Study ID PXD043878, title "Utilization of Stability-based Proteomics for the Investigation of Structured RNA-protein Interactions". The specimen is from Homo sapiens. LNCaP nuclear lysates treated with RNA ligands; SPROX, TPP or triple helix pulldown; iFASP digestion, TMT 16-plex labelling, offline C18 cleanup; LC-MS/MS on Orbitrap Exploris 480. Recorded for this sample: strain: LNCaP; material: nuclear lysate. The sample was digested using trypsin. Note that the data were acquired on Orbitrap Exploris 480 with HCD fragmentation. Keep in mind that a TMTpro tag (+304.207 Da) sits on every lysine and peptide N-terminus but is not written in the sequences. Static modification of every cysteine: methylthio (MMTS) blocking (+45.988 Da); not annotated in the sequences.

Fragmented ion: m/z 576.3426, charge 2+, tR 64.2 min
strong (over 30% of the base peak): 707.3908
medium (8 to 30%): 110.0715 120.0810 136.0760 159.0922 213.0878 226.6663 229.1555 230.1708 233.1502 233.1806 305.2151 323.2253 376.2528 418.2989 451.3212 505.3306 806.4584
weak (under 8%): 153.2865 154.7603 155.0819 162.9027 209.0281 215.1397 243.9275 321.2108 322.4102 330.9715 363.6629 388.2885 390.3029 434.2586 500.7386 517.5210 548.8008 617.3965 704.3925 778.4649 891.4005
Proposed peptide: LSSDVLTL
Match confidence: 0.98
Other candidates: n/a
PTMs: only the fixed ones
Monoisotopic mass: 1150.6770 Da
Precursor error: -5.5 ppm
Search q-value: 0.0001
Measured neutral mass: 1150.671 Da
Order not fixed by the main ion series: S3-D4, T7-L8
Assigned peaks: y2-18 (215.14), y2 (233.15), whole tag (305.22), a1 (390.30), b1 (418.30), b2 (505.33), b4 (707.39), a5 (778.46), b5 (806.46)